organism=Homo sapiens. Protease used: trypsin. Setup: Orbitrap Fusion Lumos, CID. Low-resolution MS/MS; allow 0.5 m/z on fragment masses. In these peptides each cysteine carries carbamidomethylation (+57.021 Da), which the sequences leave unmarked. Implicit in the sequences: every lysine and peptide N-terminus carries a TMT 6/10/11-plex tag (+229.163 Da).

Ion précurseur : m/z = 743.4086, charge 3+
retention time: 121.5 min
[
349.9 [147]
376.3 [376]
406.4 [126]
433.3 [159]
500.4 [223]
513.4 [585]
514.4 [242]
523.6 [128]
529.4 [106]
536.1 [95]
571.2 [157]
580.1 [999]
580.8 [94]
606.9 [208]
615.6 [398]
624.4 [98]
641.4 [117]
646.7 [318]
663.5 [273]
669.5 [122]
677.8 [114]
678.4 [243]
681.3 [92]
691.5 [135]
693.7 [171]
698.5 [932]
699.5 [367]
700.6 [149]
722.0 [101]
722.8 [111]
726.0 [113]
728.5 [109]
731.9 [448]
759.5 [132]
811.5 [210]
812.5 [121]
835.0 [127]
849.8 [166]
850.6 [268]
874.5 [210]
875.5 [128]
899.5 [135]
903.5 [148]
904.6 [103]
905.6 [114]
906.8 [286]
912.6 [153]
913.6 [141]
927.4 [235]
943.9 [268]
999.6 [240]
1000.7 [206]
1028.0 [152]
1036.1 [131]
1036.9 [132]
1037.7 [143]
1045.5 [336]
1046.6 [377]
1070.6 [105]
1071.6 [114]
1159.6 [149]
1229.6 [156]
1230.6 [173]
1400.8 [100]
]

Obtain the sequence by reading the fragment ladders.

The precursor m/z of 743.4086 at charge 3+ translates to a neutral mass of 2227.204 Da.

y-ion ladder, read starting at the C-terminus, from H2O plus a proton (19.018):
y1 376.3: +357.3 = K(+229.16)
y2 513.4: +137.1 = H
y3 641.4: +128.0 = Q
y4 698.5: +57.1 = G
y5 811.5: +113.0 = L/I
y6 912.6: +101.1 = T
y7 999.6: +87.0 = S
y8 1070.6: +71.0 = A
Delta (MH+ - last y): 1157.6 = an unread stretch

b ladder, read from the N-terminal end, beginning with a proton (1.007):
b2 529.4: +528.4 = a gap that fits L/I + W, after taking off the terminal +229.16 (order open)
b4 759.5: +230.1 = a gap that fits D + D, or E + T, or M + V (order open)
b5 874.5: +115.0 = D
b7 1045.5: +171.0 = a gap that fits G + N (order open)
b9 1229.6: +184.1 = a gap that fits A + L/I, or P + S (order open)

Joining the ladders at b 1045.5 and y 1070.6: 113.1 = L/I

Combined: (528.4 Da)(230.1 Da)D(171.0 Da)LASTLGQHK. These steps give only the mass of each gap. L is written for L/I.

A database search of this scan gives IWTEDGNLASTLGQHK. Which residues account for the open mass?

Gap 528.4 -> [TMT6plex]-IW (528.326)
Gap 230.1 -> TE (230.090)
Gap 171.0 -> GN (171.064)
Peptide mass: 2227.200 Da (calculated).

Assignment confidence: secure
Identified fragments: 376.3 (y1), 513.4 (y2), 641.4 (y3), 698.5 (y4), 349.9 (y4^2+), 811.5 (y5), 406.4 (y5^2+), 912.6 (y6), 999.6 (y7), 500.4 (y7^2+), 1070.6 (y8), 536.1 (y8^2+), 677.8 (y11^2+), 850.6 (y14^2+), 529.4 (b2), 759.5 (b4), 874.5 (b5), 1045.5 (b7), 580.1 (b8^2+), 1229.6 (b9), 615.6 (b9^2+), 624.4 (y3-NH3), 903.5 (a6), 514.4 (y2 iso1), 699.5 (y4 iso1), 812.5 (y5 iso1), 875.5 (b5 iso1)